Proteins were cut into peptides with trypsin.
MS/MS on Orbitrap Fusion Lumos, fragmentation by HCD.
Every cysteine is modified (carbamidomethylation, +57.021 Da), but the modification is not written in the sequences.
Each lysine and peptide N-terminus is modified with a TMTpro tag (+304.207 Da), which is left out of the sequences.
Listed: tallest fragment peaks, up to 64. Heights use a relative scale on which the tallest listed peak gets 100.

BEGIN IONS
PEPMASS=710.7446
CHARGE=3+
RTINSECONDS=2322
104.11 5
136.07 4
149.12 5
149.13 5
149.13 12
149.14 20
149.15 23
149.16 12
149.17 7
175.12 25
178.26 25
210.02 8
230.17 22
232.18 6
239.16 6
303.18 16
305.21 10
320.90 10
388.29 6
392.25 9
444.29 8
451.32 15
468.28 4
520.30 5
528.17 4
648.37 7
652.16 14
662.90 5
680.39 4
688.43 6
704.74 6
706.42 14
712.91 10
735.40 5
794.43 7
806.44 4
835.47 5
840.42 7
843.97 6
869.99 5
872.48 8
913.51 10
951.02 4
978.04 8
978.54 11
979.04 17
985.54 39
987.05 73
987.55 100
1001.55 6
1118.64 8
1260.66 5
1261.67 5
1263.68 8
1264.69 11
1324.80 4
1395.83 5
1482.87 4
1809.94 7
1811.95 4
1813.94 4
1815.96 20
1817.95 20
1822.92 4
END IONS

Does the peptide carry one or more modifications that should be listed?
The answer is no.

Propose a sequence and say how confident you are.
SQQSAGKEYVGIVR
Chance of being right: 0.99
Lower-ranked matches: none close

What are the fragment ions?
175.12 is y1 | 979.04 is b13(2+) isotope | 706.42 is y6 | 978.54 is b13(2+) | 305.21 is tag ion | 712.91 is b8(2+) | 392.25 is b1 | 444.29 is y4 | 872.48 is b11(2+) | 648.37 is b3 | 794.43 is b9(2+) | 704.74 is precursor-18(3+) | 843.97 is b10(2+) | 869.99 is y13(2+) | 662.90 is y9(2+) | 835.47 is y7 | 520.30 is b2 | 1395.83 is y10 | 735.40 is b4 | 1324.80 is y9 | 136.07 is imm. Y | 806.44 is b5 | 1482.87 is y11

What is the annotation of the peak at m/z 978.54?
The peak at m/z 978.54 is b13(2+): the first 13 residues (SQQSAGKEYVGIV), charge 2+.

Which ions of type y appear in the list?
y1, y4, y6, y7, y9, y10, y11 and y13.

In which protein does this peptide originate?
H/ACA ribonucleoprotein complex subunit DKC1 (Dkc1, Q9ESX5), residues 145 to 158.

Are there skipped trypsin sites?
Uncut after K7; total 1.